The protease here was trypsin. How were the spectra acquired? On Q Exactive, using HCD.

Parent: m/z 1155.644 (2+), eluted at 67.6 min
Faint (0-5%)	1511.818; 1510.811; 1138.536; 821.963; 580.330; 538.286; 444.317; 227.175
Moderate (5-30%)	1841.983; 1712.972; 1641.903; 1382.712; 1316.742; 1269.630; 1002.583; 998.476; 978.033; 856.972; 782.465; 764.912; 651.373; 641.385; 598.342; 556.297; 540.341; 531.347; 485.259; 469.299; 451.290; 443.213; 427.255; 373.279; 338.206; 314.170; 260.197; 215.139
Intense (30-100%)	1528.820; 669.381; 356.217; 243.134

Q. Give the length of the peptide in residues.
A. Length: 21 residues.

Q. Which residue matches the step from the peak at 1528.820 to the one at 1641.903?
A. They sit 113.083 apart, and that matches leucine or isoleucine (L/I) (residue mass 113.084).

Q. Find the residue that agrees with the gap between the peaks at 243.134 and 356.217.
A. Taking the difference yields 113.083, in agreement with leucine or isoleucine (L/I), residue mass 113.084.

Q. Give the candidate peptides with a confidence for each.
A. ELIIEALPN(deam)GEKTEQISALLK (0.95)

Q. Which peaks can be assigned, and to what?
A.
1528.820,y14
669.381,b6
243.134,b2
356.217,b3
782.465,b7
1316.742,y12
1641.903,y15
427.255,int IIEA
314.170,int IEA
469.299,b4
1841.983,y17
531.347,y5
598.342,b5
260.197,y2
651.373,b6-H2O
641.385,a6
215.139,a2
764.912,y14 2+
373.279,y3
1002.583,y9
978.033,y18 2+
856.972,y16 2+
451.290,b4-H2O
338.206,b3-H2O
1511.818,y14-H2O iso1
1510.811,y14-H2O
444.317,y4
580.330,b5-H2O
227.175,int LI

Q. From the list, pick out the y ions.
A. y2, y3, y4, y5, y9, y12, y14, y15, y16, y17 and y18.

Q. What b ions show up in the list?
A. b2, b3, b4, b5, b6 and b7.

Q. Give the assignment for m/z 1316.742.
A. Peak at m/z 1316.742, assigned y12: the last 12 residues (GEKTEQISALLK), charge 1+.